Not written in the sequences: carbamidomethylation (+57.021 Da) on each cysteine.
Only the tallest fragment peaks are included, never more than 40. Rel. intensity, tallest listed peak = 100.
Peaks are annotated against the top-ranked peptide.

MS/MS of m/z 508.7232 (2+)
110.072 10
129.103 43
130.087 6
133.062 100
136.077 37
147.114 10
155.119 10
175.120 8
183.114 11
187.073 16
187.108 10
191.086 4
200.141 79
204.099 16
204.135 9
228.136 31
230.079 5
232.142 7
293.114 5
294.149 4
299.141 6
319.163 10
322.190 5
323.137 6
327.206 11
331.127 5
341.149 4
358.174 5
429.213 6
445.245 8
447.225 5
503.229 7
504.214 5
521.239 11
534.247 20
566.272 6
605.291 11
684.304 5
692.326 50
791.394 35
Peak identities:
133.062  y1
136.077  immonium Y
204.099  y2
187.073  y2-NH3
521.239  b4
503.229  b4-H2O
684.304  b5
358.174  b3
504.214  b4-NH3
230.079  b2
341.149  b3-NH3
Likeliest peptide: DNKYYEAN 0.99
Theoretical neutral mass: 1015.4247 Da | Precursor error: +7.0 ppm | Explained intensity: 33% | Termini: one end was not made by the enzyme

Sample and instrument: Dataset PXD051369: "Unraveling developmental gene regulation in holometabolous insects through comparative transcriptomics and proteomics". Species sampled: Bombyx mori. Peptides were produced with trypsin as the protease. Instrument and fragmentation method: Orbitrap Exploris 480, HCD.